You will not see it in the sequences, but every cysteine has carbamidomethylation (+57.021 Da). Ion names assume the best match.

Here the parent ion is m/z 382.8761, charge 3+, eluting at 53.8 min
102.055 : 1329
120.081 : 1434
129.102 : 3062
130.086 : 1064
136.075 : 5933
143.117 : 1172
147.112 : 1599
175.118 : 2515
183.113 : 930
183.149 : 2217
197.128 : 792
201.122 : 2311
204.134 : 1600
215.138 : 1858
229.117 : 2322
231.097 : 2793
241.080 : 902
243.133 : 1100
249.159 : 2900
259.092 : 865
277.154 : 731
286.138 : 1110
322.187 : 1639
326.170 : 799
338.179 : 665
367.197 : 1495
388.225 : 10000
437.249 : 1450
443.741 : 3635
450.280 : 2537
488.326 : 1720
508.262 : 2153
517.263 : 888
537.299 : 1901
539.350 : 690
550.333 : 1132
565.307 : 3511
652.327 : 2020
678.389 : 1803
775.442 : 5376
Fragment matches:
388.23 y6++
775.44 y6
443.74 y7-H2O++
565.31 y4
231.10 internal EE-CO
450.28 y3
175.12 y1
229.12 internal LD
201.12 internal LD-CO
508.26 y8-H2O++
215.14 a2
678.39 y5
322.19 y2
120.08 immonium F
102.06 immonium E
243.13 b2
241.08 internal EE-H2O
517.26 y8++
259.09 internal EE
326.17 internal PLD
Leading candidate: IEEPLDKFR
Probability: 0.99
Modified residues: none
Chemical formula: C52H83N13O16
Precursor error: -1.4 ppm
Protein match: PCI domain-containing protein (AXG93_3472s1100, A0A176WPN3)
Residues: 111-119
Neutral mass: 1145.606 Da

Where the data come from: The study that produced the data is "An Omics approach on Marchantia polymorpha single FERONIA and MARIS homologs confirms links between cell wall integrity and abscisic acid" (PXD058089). In terms of species, the sample is from Marchantia polymorpha. Sample details: run type: fraction series; material: thallus with rhizoids; pooled conditions: Tak-1, Tak-2, Mpfer-1, Mpmri-1; extract: strong cation exchange fractionation; fraction: SCX fraction 7. Protease: trypsin. The peptide ions were fragmented by HCD; the mass spectrometer was Q Exactive Plus.